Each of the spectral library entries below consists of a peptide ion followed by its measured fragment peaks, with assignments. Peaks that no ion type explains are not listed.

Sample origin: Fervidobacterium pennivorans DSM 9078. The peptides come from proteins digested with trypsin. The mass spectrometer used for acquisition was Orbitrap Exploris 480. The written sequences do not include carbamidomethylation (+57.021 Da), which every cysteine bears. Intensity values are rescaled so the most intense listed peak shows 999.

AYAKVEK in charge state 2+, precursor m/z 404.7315
• {129.1023, 342} y1-H2O
• {130.0863, 125} y1-NH3
• {136.0757, 979} Imm-Y
• {147.1129, 185} y1
• {200.1395, 149} int AK
• {201.1230, 22} int VE-CO
• {207.1129, 999} a2
• {229.1186, 33} int VE
• {235.1079, 197} b2
• {258.1451, 109} y2-H2O
• {276.1559, 145} y2
• {287.6801, 42} y5(2+)
• {299.2086, 68} int AKV
• {306.1472, 22} b3
• {357.2145, 32} y3-H2O
• {360.7043, 11} y6-NH3(2+)
• {363.2057, 29} int YAK
• {369.2133, 191} y6(2+)
• {375.2235, 211} y3
• {428.2506, 75} int AKVE
• {462.2698, 63} int YAKV
• {485.3113, 16} y4-H2O
• {503.3187, 144} y4
• {515.3036, 23} b5-H2O
• {533.3126, 32} b5
• {556.3495, 48} y5-H2O
• {574.3561, 635} y5
• {737.4164, 158} y6
Conf.: very strong

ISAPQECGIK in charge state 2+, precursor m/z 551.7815
• {129.1022, 455} y1-H2O
• {130.0862, 115} y1-NH3
• {131.0812, 65} int SA-CO
• {141.1019, 69} int AP-CO
• {143.1180, 23} int GI-CO
• {147.1127, 213} y1
• {159.0773, 41} int SA
• {169.0973, 42} int AP
• {171.1124, 20} int GI
• {173.1283, 283} a2
• {183.1127, 698} b2-H2O
• {198.1237, 27} int PQ-CO
• {201.1233, 272} b2
• {226.1186, 139} int PQ
• {244.1663, 20} a3
• {254.1501, 253} b3-H2O
• {260.1968, 30} y2
• {317.2178, 35} y3
• {331.1433, 24} int CGI
• {355.1612, 117} int PQE
• {407.6921, 103} y7-NH3(2+)
• {416.2049, 955} y7(2+)
• {451.7223, 82} y8(2+)
• {477.2492, 183} y4
• {572.2128, 70} int PQECG
• {588.2792, 54} y5-H2O
• {606.2924, 205} y5
• {685.2958, 126} int PQECGI
• {716.3385, 44} y6-H2O
• {717.3214, 84} y6-NH3
• {734.3488, 237} y6
• {813.3972, 29} y7-H2O
• {831.4016, 999} y7
• {902.4391, 372} y8
• {971.4667, 34} y9-H2O
• {989.4711, 497} y9
Conf.: very strong